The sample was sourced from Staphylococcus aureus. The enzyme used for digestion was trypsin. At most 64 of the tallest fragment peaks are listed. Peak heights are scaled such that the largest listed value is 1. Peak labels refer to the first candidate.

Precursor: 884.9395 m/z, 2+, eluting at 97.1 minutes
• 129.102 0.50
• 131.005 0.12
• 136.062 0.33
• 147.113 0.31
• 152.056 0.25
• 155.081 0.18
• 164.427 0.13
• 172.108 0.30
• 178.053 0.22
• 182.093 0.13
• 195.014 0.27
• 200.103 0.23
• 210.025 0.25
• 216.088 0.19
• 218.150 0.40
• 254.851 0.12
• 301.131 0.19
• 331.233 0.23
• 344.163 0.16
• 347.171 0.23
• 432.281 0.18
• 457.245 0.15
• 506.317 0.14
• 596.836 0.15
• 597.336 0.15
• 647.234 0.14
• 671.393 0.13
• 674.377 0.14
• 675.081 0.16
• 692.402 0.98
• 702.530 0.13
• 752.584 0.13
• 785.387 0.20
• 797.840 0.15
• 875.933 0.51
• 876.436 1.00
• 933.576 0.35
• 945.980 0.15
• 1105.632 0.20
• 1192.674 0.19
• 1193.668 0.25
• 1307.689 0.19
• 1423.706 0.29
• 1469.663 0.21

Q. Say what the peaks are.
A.
| m/z | ion |
|---|---|
| 147.113 | y1 +K |
| 218.150 | y2 +A |
| 331.233 | y3 +I |
| 432.281 | y4 +T |
| 692.402 | y6 +PY |
| 933.576 | y8 +LK |
| 1105.632 | y10 +GD |
| 1192.674 | y11 +S |
| 596.836 | y11 2+ |
| 1307.689 | y12 +D |
| 785.387 | y14 2+ +FD |
| 200.103 | b2 +QA |
| 347.171 | b3 +F |
| 129.102 | y1-H2O |
| 674.377 | y6-H2O |
| 182.093 | b2-H2O |
| 647.234 | b6-NH3 |
| 172.108 | a2 |
| 875.933 | parent-H2O 2+ |
| 876.436 | parent-NH3 2+ |
| 597.336 | y11 2+ isotope |
| 1193.668 | y11 isotope |

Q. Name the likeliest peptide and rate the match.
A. QAFDDSGDLKPYTIAK
Posterior probability: 99%
Also possible: none found